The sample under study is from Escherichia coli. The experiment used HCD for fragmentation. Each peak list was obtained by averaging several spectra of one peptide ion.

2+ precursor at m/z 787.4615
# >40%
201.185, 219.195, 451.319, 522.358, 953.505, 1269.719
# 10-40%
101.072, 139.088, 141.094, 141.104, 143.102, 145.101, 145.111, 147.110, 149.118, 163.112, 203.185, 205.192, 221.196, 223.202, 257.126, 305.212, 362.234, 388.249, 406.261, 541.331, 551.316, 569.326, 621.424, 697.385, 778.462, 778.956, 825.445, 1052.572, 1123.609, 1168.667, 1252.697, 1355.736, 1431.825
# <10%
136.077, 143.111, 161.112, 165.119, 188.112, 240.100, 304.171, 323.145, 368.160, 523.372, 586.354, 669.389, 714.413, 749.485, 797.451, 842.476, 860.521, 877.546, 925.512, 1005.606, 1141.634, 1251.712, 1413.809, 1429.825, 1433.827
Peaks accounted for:
451.319 → y1
522.358 → y2
621.424 → y3
749.485 → y4
877.546 → y5
1005.606 → y6
1168.667 → y7
406.261 → b1
569.326 → b2
697.385 → b3
825.445 → b4
953.505 → b5
1052.572 → b6
1123.609 → b7
860.521 → y5-17
551.316 → b2-18
541.331 → a2
669.389 → a3
797.451 → a4
925.512 → a5
778.462 → prec-18^2
778.956 → prec-17^2
101.072 → immonium Q
136.077 → immonium Y
305.212 → cleaved tag
Proposed sequence: [iTRAQ8plex]-TYQQQVAK[iTRAQ8plex] [almost certain]
Mods: an iTRAQ 8-plex tag on the N-terminus and an iTRAQ 8-plex tag on K8 | Chemical formula: C56[13C]14H116N18[15N]2O20 | Protein match: Serine hydroxymethyltransferase (glyA, P0A825) | Protein positions: 286-293 | Residues whose order the peaks leave open: none